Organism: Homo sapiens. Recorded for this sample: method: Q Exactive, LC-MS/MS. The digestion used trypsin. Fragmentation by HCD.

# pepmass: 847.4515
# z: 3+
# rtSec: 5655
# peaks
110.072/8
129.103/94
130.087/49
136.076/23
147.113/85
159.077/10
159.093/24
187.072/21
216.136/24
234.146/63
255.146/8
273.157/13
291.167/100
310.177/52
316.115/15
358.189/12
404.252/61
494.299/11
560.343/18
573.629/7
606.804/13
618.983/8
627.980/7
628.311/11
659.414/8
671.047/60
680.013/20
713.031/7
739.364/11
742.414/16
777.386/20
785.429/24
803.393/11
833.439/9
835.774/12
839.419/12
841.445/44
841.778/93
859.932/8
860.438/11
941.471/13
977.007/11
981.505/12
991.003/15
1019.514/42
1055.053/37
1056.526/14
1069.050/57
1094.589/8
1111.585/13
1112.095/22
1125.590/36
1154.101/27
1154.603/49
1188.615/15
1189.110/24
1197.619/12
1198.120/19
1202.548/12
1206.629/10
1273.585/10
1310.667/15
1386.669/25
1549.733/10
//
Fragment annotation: 110.072 immonium H | 129.103 y1-18 | 130.087 y1-17 | 136.076 immonium Y | 147.113 y1 | 159.077 a2 | 187.072 b2 | 216.136 y2-18 | 234.146 y2 | 273.157 y3-18 | 291.167 y3 | 316.115 b3 | 404.252 y4 | 560.343 y6 | 606.804 b11^2+ | 659.414 y7 | 739.364 b13^2+ | 742.414 y20^3+ | 785.429 y21^3+ | 803.393 b14^2+ | 841.445 precursor-18^3+ | 841.778 precursor-17^3+ | 859.932 b15^2+ | 860.438 b15^2+ isotope | 941.471 b16^2+ | 991.003 b17^2+ | 1019.514 b18^2+ | 1069.050 b19^2+ | 1125.590 b20^2+ | 1154.101 b21^2+ | 1154.603 b21^2+ isotope | 1188.615 b22-18^2+ | 1189.110 b22-17^2+ | 1197.619 b22^2+ | 1198.120 b22^2+ isotope
Proposed sequence: GEEVDVARAERQHQLYVGVLGSK - 0.99
PTMs: none
Explained intensity: 70%
Bonds covered: 13 of 22
Protein: N(G),N(G)-dimethylarginine dimethylaminohydrolase 1 (DDAH1, O94760)
Observed mass: 2539.333 Da
Order taken from the database: G1-E2, V4-R11, Q12-H13